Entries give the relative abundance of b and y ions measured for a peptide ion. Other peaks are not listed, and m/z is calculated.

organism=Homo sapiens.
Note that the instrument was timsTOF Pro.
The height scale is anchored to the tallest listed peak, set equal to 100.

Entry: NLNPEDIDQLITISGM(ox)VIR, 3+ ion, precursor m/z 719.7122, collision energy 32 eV
    228.134, 100.00% [b2]
    342.177, 61.67% [b3]
    396.226, 85.69% [y7^2]
    534.307, 68.41% [y4]
    568.273, 54.88% [b5]
    591.328, 81.93% [y5]
    678.360, 54.15% [y6]
    681.376, 25.56% [y12^2]
    683.299, 65.43% [b6]
    791.444, 83.45% [y7]
    796.384, 42.85% [b7]
    892.492, 66.16% [y8]
    908.480, 79.69% [y16^2]
    911.411, 54.88% [b8]
    965.501, 66.89% [y17^2]
    1005.576, 36.08% [y9]
    1039.469, 63.92% [b9]
    1118.660, 26.32% [y10]
    1152.553, 53.37% [b10]
    1265.637, 31.57% [b11]

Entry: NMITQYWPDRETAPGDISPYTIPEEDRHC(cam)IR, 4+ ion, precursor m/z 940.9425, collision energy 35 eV
    460.222, 55.57% [b4]
    588.281, 60.69% [b5]
    717.827, 88.87% [b11^2]
    751.344, 85.45% [b6]
    768.351, 94.87% [b12^2]
    794.880, 50.44% [y12^2]
    803.870, 90.58% [b13^2]
    843.407, 51.27% [y13^2]
    880.907, 100.00% [b15^2]
    937.424, 39.31% [b7]
    938.420, 56.40% [b16^2]
    943.465, 70.07% [y15^2]
    994.962, 67.53% [b17^2]
    1078.016, 64.94% [y18^2]
    1113.534, 64.11% [y19^2]

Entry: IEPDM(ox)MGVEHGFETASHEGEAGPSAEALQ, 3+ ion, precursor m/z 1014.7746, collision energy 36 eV
    331.198, 72.56% [y3]
    531.277, 38.57% [y5]
    715.362, 15.03% [y7]
    843.421, 33.33% [y9]
    972.463, 29.42% [y10]
    1018.422, 34.64% [b9]
    1100.452, 100.00% [b20^2]
    1356.563, 13.72% [b26^2]
    1392.082, 28.10% [b27^2]
    1448.624, 46.41% [b28^2]

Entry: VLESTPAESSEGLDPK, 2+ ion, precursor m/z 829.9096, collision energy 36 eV
    213.160, 100.00% [b2]
    359.193, 70.46% [y3]
    429.234, 78.42% [b4]
    530.282, 97.71% [b5]
    658.341, 23.86% [y6]
    832.405, 78.42% [y8]
    1129.537, 89.79% [y11]

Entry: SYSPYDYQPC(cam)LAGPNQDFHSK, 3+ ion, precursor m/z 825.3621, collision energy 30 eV
    251.103, 62.01% [b2]
    338.135, 62.50% [b3]
    435.187, 13.94% [b4]
    486.730, 44.24% [y8^2]
    515.241, 56.74% [y9^2]
    518.272, 52.88% [y4]
    550.760, 67.77% [y10^2]
    598.251, 50.98% [b5]
    713.278, 20.19% [b6]
    735.843, 100.00% [y13^2]
    761.358, 30.76% [y6]
    799.873, 50.98% [y14^2]
    875.401, 46.63% [y7]
    876.341, 45.19% [b7]
    881.404, 39.43% [y15^2]
    938.918, 71.14% [y16^2]
    972.453, 12.02% [y8]
    1020.449, 39.89% [y17^2]
    1029.475, 50.98% [y9]
    1068.976, 72.12% [y18^2]
    1100.512, 41.82% [y10]
    1112.492, 34.13% [y19^2]
    1120.971, 36.06% [b19^2]

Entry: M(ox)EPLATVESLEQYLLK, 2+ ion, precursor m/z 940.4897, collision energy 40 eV
    487.222, 100.00% [b4]
    659.307, 60.40% [b6]
    664.403, 51.03% [y5]
    1122.604, 38.55% [y9]
    1322.720, 58.35% [y11]

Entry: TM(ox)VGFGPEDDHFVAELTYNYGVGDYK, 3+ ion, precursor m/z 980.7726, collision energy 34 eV
    249.090, 46.80% [b2]
    310.176, 24.46% [y2]
    348.159, 66.50% [b3]
    405.180, 100.00% [b4]
    425.203, 42.55% [y3]
    539.746, 48.41% [y9^2]
    552.249, 44.68% [b5]
    581.293, 31.91% [y5]
    724.811, 66.50% [b13^2]
    760.330, 63.82% [b14^2]
    801.378, 35.11% [y7]
    824.851, 39.36% [b15^2]
    835.365, 29.25% [b8]
    881.393, 40.97% [b16^2]
    915.421, 25.00% [y8]
    931.917, 59.03% [b17^2]
    938.449, 13.83% [y16^2]
    995.963, 37.77% [y17^2]
    1013.449, 41.48% [b18^2]
    1053.476, 43.09% [y18^2]
    1078.484, 16.49% [y9]
    1180.512, 32.98% [b21^2]
    1195.035, 29.25% [y21^2]
    1292.616, 11.70% [y11]
    1297.079, 43.09% [y23^2]
    1346.614, 38.82% [y24^2]
    1397.603, 33.52% [b25^2]

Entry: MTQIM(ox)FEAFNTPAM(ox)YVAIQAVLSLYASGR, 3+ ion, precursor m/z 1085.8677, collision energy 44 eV
    474.238, 83.06% [b4]
    582.822, 100.00% [y11^2]
    666.357, 49.11% [y6]
    753.389, 49.11% [y7]
    965.541, 34.83% [y9]
    1036.579, 40.19% [y10]